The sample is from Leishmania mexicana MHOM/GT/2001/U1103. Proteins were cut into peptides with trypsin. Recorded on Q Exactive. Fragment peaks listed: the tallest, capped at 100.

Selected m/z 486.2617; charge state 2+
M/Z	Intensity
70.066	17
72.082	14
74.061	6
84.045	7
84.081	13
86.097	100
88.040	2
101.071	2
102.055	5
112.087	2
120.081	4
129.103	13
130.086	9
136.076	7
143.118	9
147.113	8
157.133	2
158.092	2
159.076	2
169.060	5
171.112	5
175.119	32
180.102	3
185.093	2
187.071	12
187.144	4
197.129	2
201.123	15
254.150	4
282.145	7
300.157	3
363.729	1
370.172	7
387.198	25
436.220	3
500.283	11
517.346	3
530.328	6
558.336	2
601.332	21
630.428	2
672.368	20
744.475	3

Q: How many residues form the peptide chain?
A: 9 amino acid residues.

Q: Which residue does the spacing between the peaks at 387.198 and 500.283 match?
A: They sit 113.085 apart, and that matches leucine or isoleucine (L/I) (residue mass 113.084).

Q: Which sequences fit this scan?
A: EGLATLPDR (0.99)

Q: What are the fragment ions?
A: P immonium 70.07; T immonium 74.06; E-H2O immonium 84.05; L/I immonium 86.10; D immonium 88.04; a1 102.06; R-NH3 immonium 112.09; GL-CO internal 143.12; y1-NH3 158.09; a2 159.08; b2-H2O 169.06; GL internal 171.11; y1 175.12; b2 187.07; b3-H2O 282.15; b3 300.16; y3-NH3 370.17; y3 387.20; y4 500.28; y5 601.33; y6 672.37